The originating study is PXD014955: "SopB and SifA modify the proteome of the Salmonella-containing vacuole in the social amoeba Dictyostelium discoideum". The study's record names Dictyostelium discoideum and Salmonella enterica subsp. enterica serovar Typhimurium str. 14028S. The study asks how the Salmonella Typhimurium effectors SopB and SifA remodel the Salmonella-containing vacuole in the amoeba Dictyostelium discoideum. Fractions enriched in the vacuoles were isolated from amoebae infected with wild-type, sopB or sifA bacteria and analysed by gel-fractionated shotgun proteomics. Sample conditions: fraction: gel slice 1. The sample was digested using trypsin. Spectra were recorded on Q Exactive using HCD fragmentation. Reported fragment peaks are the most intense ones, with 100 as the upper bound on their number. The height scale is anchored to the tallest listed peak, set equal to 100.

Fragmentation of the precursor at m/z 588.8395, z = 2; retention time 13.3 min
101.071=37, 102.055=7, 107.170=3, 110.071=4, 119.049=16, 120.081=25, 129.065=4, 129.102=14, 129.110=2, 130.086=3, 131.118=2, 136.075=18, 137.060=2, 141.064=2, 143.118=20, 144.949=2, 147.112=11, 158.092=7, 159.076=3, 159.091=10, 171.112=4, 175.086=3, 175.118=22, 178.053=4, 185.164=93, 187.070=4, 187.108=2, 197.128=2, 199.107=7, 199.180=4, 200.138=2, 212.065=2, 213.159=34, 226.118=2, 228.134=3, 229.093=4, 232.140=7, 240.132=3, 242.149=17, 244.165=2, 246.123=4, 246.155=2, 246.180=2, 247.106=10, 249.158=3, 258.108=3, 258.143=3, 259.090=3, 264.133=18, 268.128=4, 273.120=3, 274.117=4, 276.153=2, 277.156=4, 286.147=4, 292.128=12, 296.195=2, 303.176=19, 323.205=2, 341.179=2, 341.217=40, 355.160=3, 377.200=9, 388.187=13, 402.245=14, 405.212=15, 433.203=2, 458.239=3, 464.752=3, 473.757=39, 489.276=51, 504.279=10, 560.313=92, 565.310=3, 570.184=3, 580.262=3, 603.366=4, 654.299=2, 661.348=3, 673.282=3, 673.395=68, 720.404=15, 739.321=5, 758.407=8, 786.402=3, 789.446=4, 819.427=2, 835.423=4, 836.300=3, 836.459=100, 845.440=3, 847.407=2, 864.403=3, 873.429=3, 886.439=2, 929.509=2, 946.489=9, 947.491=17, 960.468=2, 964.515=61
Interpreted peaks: 175.118 -> y1 +R, 232.140 -> y2 +G, 303.176 -> y3 +A, 402.245 -> y4 +V, 489.276 -> y5 +S, 560.313 -> y6 +A, 673.395 -> y7 +L, 836.459 -> y8 +Y, 964.515 -> y9 +Q, 213.159 -> b2 +VI, 341.217 -> b3 +Q, 504.279 -> b4 +Y, 158.092 -> y1-NH3, 286.147 -> y3-NH3, 819.427 -> y8-NH3, 947.491 -> y9-NH3, 473.757 -> y9-H2O++, 323.205 -> b3-H2O, 758.407 -> b7-NH3, 185.164 -> a2, 129.065 -> int. AG, 141.064 -> int. AS-H2O, 143.118 -> int. VA-CO, 159.076 -> int. AS, 171.112 -> int. VA, 187.108 -> int. SV, 228.134 -> int. VAG, 240.132 -> int. ASV-H2O, 242.149 -> int. IQ, 258.143 -> int. ASV, 264.133 -> int. QY-CO, 292.128 -> int. QY, 405.212 -> int. IQY, 101.071 -> imm(Q), 136.075 -> imm(Y)
Rank 1: VIQYLASVAGR
Probability correct: 99%
Chemical formula: C53H89N15O15; Mass error: -1.5 ppm; Explained intensity: 74%; Cleavages seen: 9 of 10; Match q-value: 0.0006; Source protein: Myosin-2 heavy chain (mhcA, P08799); Protein's organism: Dictyostelium discoideum; Precursor neutral mass: 1175.664 Da; Order taken from the database: V1-I2